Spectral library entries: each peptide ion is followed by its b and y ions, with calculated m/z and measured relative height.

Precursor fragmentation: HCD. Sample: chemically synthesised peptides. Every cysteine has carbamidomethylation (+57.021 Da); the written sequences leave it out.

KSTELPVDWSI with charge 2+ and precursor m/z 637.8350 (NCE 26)
132.102	31	y1
159.095	54	imm W
216.134	3	b2
219.134	100	y2
317.182	2	b3
328.684	4	b6++
378.219	1	b7++
405.213	14	y3
435.732	8	b8++
446.225	11	b4
520.240	6	y4
528.772	20	b9++
559.309	98	b5
572.288	28	b10++
619.309	1	y5
656.361	4	b6
716.361	75	y6
755.430	36	b7
829.445	8	y7
870.457	79	b8
1056.536	59	b9
1143.568	23	b10

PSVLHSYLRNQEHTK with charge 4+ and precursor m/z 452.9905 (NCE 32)
147.113	39	y1
185.092	18	b2
248.160	25	y2
267.655	29	b5++
284.160	34	b3
311.171	9	b6++
385.219	5	y3
397.245	11	b4
449.245	6	b8++
471.573	25	y11+++
509.267	33	y12+++
513.278	17	y8++
514.262	6	y4
521.267	13	b13+++
542.290	18	y13+++
554.950	15	b14+++
571.301	82	y14+++
594.810	28	y9++
638.326	100	y10++
706.855	42	y11++
712.868	18	b12++
763.397	40	y12++

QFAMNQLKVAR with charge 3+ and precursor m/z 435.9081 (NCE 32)
175.119	49	y1
237.163	4	y4++
246.156	27	y2
276.134	3	b2
293.705	4	y5++
345.224	72	y3
357.735	5	y6++
414.756	61	y7++
473.319	100	y4
480.276	63	y8++
515.795	68	y9++
586.404	68	y5
589.329	3	y10++
714.462	24	y6
828.505	39	y7

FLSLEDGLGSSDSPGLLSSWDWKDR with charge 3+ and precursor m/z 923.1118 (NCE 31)
175.119	46	y1
261.160	100	b2
290.146	23	y2
348.192	76	b3
418.241	25	y3
453.217	4	y6++
496.733	6	y7++
540.249	17	y8++
590.318	10	b5
596.791	13	y9++
604.320	71	y4
653.333	5	y10++
681.844	5	y11++
705.345	6	b6
719.347	29	y5
730.370	70	y12++
762.367	9	b7
773.886	37	y13++
831.400	10	y14++
874.916	16	y15++
905.426	28	y6
918.432	21	y16++
932.472	8	b9
946.942	84	y17++
992.458	40	y7
1003.484	21	y18++
1031.995	47	y19++
1079.490	86	y8
1089.509	33	y20++
1154.030	28	y21++
1192.575	58	y9
1210.572	10	y22++
1239.595	6	b23++
1254.088	37	y23++
1305.659	11	y10
1362.680	17	y11
1459.733	67	y12
1546.765	27	y13
1661.792	9	y14
1748.824	6	y15